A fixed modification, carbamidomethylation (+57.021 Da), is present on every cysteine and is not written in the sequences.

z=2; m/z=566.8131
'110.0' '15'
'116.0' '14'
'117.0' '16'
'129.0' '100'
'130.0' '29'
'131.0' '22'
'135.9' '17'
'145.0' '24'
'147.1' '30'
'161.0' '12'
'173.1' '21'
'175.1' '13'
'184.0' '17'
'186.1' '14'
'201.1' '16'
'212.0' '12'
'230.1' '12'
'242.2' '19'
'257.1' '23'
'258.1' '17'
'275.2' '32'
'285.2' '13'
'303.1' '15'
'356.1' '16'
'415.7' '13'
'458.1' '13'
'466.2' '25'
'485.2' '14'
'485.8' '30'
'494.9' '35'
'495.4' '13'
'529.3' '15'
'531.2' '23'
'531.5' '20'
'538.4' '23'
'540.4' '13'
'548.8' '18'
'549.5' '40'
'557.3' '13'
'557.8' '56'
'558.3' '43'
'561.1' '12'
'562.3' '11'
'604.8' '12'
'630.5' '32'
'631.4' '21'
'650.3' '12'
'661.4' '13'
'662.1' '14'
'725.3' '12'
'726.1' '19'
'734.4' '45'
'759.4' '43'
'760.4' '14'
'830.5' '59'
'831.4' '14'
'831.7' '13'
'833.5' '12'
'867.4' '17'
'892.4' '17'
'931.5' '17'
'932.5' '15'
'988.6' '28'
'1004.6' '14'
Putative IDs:
- GSGTAEVE(me)LKK	good, 85%
- anything else	speculative, 15%
Mods: methylation on E8
Mass error: -1.7 ppm
Intensity explained: 36%
Cleavages seen: 8 of 10
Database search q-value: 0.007
Source protein: Pyruvate kinase PKM (PKM, P14618)
Residues: 126-136
Protein's organism: Homo sapiens
Measured neutral mass: 1131.612 Da
Order not shown by the fragments: V7-L9
Peaks accounted for:
'110.0' '15' = ?
'116.0' '14' = ?
'117.0' '16' = a2
'129.0' '100' = ?
'130.0' '29' = ?
'131.0' '22' = ?
'135.9' '17' = ?
'145.0' '24' = b2
'147.1' '30' = y1
'161.0' '12' = ?
'173.1' '21' = ?
'175.1' '13' = ?
'184.0' '17' = b3-H2O
'186.1' '14' = ?
'201.1' '16' = ?
'212.0' '12' = ?
'230.1' '12' = ?
'242.2' '19' = ?
'257.1' '23' = ?
'258.1' '17' = ?
'275.2' '32' = y2
'285.2' '13' = b4-H2O
'303.1' '15' = b4
'356.1' '16' = b5-H2O
'415.7' '13' = ?
'458.1' '13' = ?
'466.2' '25' = ?
'485.2' '14' = b6-H2O
'485.8' '30' = ?
'494.9' '35' = y9++
'495.4' '13' = ?
'529.3' '15' = ?
'531.2' '23' = ?
'531.5' '20' = ?
'538.4' '23' = y10++
'540.4' '13' = ?
'548.8' '18' = ?
'549.5' '40' = ?
'557.3' '13' = ?
'557.8' '56' = prec-H2O++
'558.3' '43' = ?
'561.1' '12' = ?
'562.3' '11' = ?
'604.8' '12' = ?
'630.5' '32' = y5
'631.4' '21' = ?
'650.3' '12' = ?
'661.4' '13' = ?
'662.1' '14' = ?
'725.3' '12' = ?
'726.1' '19' = ?
'734.4' '45' = ?
'759.4' '43' = y6
'760.4' '14' = y6 iso1
'830.5' '59' = y7
'831.4' '14' = y7 iso1
'831.7' '13' = ?
'833.5' '12' = ?
'867.4' '17' = ?
'892.4' '17' = ?
'931.5' '17' = y8
'932.5' '15' = ?
'988.6' '28' = y9
'1004.6' '14' = ?

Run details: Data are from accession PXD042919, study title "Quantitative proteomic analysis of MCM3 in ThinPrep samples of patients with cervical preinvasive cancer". The sample comes from Homo sapiens. Recorded for this sample: material: cervical cytology cells (ThinPrep liquid-based sample); method: Orbitrap Fusion, DDA. Digestion: trypsin. The fragment scans are low resolution (about ±0.5 m/z).